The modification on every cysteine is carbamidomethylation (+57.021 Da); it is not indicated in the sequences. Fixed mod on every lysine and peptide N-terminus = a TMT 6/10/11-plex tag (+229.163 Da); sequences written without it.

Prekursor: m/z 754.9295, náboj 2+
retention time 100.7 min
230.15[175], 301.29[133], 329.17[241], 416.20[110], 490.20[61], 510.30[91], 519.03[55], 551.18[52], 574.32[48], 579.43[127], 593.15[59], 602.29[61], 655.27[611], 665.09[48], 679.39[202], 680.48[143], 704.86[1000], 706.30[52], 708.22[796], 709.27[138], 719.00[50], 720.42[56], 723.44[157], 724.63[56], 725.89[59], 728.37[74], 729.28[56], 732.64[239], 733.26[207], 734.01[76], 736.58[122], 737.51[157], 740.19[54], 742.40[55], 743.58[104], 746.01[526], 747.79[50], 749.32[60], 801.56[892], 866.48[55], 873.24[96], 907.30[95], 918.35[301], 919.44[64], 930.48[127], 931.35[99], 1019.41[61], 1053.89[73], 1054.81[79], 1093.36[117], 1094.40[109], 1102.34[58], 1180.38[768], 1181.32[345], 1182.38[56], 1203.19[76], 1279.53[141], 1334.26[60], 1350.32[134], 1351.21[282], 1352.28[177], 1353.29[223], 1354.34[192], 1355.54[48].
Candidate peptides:
* VSYEPITTTLR 99%
Mods: only the fixed ones | Elemental formula: C65[13C]4H114N15[15N]O21 | Calculated monoisotopic mass: 1507.8449 Da | Precursor mass error: -0.3 ppm | Share of listed intensity explained: 44% | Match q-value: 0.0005 | Measured neutral mass: 1507.844 Da | Stretches of unproven order: P5-I6, T8-R11
Ion assignments: 801.56 y7 | 708.22 b4 | 1180.38 y10 | 746.01 prec-H2O^2 | 1181.32 y10 iso1 | 918.35 b6 | 329.17 b1 | 709.27 b4 iso1 | 301.29 a1 | 579.43 b3 | 930.48 y8 | 1093.36 y9 | 416.20 b2 | 919.44 b6 iso1 | 490.20 y4 | 1019.41 b7 | 551.18 a3 | 574.32 y5-NH3

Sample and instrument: The study's record names Homo sapiens and Mus musculus. Sample details: material: hippocampus; tmt channels: Ubqln2 knockout and wild type littermates mixed; method: TMT10-plex SPS-MS3, Orbitrap Fusion; fraction: 7. Digestion was done with trypsin. Dissociation method: CID. Fragments were measured at unit resolution, so match them within 0.5 m/z.